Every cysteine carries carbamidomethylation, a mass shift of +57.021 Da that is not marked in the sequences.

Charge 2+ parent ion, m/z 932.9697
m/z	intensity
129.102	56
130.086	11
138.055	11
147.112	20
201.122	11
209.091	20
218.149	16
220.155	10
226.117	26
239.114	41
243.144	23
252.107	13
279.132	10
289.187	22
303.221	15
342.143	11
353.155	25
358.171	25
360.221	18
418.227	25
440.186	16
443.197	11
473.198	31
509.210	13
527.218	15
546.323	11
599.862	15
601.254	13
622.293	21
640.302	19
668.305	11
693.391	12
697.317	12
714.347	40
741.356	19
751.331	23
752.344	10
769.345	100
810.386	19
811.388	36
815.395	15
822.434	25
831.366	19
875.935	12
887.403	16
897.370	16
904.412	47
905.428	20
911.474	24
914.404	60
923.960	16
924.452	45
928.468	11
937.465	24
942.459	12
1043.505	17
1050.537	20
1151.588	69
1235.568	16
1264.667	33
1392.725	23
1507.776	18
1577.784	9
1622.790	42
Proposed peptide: NKDDQITLDEFKEAAK (99%)
PTMs: none
Chemical formula: C80H129N21O30
Precursor mass error: +1.8 ppm
Cleavages seen: 15 of 15
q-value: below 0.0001
From protein: Visinin-like protein 1 (VSNL1, P62760)
Protein's organism: Homo sapiens
Precursor neutral mass: 1863.925 Da
Residues the ladder does not order: none
Fragment assignments: y1-H2O (129.102), y1-NH3 (130.086), y1 (147.112), y2-NH3 (201.122), y2 (218.149), b2-NH3 (226.117), b2 (243.144), y3 (289.187), b3 (358.171), y4 (418.227), b4 (473.198), y5 (546.323), b5 (601.254), y6 (693.391), b6-NH3 (697.317), b6 (714.347), b7 (815.395), y7 (822.434), y15(2+) (875.935), prec-H2O(2+) (923.960), prec-NH3(2+) (924.452), b8 (928.468), y8 (937.465), b9 (1043.505), y9 (1050.537), y10 (1151.588), y11 (1264.667), y12 (1392.725), y13 (1507.776), y14 (1622.790)

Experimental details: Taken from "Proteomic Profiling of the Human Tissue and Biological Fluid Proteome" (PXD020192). The sample comes from Homo sapiens. Conditions of this sample: material: frontal cortex; clinical group: normal. Digestion: trypsin. Acquired on Q Exactive HF with HCD.